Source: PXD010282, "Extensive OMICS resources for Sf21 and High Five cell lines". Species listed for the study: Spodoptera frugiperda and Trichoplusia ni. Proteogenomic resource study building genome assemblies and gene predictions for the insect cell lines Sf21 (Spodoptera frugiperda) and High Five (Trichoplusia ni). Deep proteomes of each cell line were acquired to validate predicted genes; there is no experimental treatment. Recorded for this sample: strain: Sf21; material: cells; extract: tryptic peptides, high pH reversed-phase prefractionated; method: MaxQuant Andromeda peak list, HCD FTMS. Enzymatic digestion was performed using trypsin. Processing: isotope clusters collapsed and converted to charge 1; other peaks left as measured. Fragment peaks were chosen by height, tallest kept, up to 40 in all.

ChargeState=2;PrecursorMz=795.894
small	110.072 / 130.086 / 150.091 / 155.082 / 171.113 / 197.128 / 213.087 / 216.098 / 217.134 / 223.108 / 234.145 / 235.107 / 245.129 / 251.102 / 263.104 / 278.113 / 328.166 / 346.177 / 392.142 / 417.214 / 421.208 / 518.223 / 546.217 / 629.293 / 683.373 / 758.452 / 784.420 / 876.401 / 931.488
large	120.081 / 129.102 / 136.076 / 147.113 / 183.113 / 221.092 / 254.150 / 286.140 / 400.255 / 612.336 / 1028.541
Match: LGDYNPFTAPDPGVK (0.99)
Modifications: none; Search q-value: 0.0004; Stretches of unproven order: L1-G2, Y4-N5, P10-D11, P12-V14
Labelled peaks:
y4	400.26
immonium Y	136.08
y10	1028.54
b3	286.14
immonium F	120.08
y6	612.34
y1	147.11
internal PGV	254.15
y1-H2O	129.10
y8	784.42
internal YN	278.11
y7	683.37
internal PFTAPD	629.29
internal PFT	346.18
internal PG	155.08
internal PF-CO	217.13
y1-NH3	130.09
internal PFTA	417.21
b2	171.11
b5-NH3	546.22
internal PFT-H2O	328.17
internal PD	213.09
internal PF	245.13
y9	931.49